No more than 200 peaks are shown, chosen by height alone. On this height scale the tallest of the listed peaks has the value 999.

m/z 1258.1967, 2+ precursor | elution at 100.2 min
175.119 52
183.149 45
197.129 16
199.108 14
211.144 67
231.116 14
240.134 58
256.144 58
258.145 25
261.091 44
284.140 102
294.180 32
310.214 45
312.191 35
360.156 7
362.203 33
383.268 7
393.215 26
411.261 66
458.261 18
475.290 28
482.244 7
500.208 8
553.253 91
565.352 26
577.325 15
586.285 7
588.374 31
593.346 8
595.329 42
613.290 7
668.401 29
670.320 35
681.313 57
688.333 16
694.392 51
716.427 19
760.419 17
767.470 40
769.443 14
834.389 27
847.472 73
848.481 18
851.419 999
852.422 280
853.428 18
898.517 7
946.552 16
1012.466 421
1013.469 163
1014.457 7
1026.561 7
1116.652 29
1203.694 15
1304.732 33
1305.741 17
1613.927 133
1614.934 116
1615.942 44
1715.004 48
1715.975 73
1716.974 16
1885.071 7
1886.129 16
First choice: GTVMELGITPIVTSGLVMQLLAGSK
Posterior probability: 99%
Chemical formula: C111H195N27O34S2
Explained intensity: 21%
Bond coverage: 14 of 24
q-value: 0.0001
Peak annotations: 240.134 -> b3-H2O | 258.145 -> b3 | 362.203 -> y4 | 458.261 -> y5-NH3 | 475.290 -> y5 | 588.374 -> y6 | 593.346 -> y12-H2O++ | 670.320 -> b7-H2O | 688.333 -> b7 | 716.427 -> y7 | 847.472 -> y8 | 848.481 -> y8 13C | 946.552 -> y9 | 1116.652 -> y11 | 1203.694 -> y12 | 1304.732 -> y13 | 1305.741 -> y13 13C | 1613.927 -> y16 | 1614.934 -> y16 13C | 1615.942 -> y16 13C2 | 1715.004 -> y17 | 1885.071 -> y19

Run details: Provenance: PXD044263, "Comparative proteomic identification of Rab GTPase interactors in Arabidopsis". The material is from Arabidopsis thaliana. Sample details: strain: Col-0; material: roots; treatment: naphthyl acetic acid; dose: 5 µM; time: 3 days after treatment (17 days growth); medium: 0.3x Murashige and Skoog, 1% sucrose, liquid; extract: anti-GFP co-immunoprecipitation of crosslinked microsomes. Protease for the digest: trypsin. Source instrument: Q Exactive.